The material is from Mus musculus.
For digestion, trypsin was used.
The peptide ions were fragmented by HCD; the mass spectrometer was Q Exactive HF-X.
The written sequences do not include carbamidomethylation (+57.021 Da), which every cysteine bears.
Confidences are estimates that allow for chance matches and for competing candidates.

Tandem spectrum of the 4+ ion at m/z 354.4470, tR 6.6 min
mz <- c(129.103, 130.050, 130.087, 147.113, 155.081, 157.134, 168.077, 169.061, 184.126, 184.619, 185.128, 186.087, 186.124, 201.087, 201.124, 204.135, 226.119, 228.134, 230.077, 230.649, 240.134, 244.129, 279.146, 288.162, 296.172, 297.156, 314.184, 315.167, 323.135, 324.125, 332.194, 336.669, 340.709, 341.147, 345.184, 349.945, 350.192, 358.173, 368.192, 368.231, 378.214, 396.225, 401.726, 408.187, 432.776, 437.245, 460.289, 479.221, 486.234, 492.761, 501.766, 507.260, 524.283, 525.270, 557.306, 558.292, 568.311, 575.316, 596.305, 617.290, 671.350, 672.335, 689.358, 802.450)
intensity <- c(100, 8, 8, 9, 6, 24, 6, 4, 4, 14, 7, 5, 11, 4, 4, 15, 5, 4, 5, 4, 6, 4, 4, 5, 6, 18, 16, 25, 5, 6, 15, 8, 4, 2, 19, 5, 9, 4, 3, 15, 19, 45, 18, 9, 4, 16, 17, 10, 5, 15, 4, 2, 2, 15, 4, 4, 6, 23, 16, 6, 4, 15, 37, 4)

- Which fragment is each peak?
  y1-H2O (129.103), y1-NH3 (130.087), y1 (147.113), internal AL-CO (157.134), b2-H2O (168.077), b2-NH3 (169.061), internal AL (185.128), b2 (186.087), y2-H2O (186.124), internal EA (201.087), y2 (204.135), internal LN (228.134), internal ND (230.077), y4 2+ (230.649), internal DK (244.129), y5 2+ (288.162), b3-H2O (296.172), b3-NH3 (297.156), b3 (314.184), y3-NH3 (315.167), y3 (332.194), y6-NH3 2+ (336.669), y6 2+ (345.184), precursor-H2O 4+ (349.945), precursor-NH3 4+ (350.192), internal NDK (358.173), b4-NH3 (396.225), y7 2+ (401.726), y8 2+ (437.245), y4 (460.289), internal NDKQ (486.234), y9-H2O 2+ (492.761), y9 2+ (501.766), b5-H2O (524.283), b5-NH3 (525.270), y5-H2O (557.306), y5-NH3 (558.292), y5 (575.316), b6-NH3 (596.305), y6-H2O (671.350), y6-NH3 (672.335), y6 (689.358), y7 (802.450)

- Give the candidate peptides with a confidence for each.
  1. QGKVEALNDKQGK	99%

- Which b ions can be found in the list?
  b2 and b3.

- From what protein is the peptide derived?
  NK-tumor recognition protein (Nktr, P30415), residues 825 to 837.

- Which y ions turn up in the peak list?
  y1, y2, y3, y4, y5, y6, y7, y8 and y9.

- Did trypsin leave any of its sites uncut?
  Missed cleavages: 2; C-terminal to K3 and K10.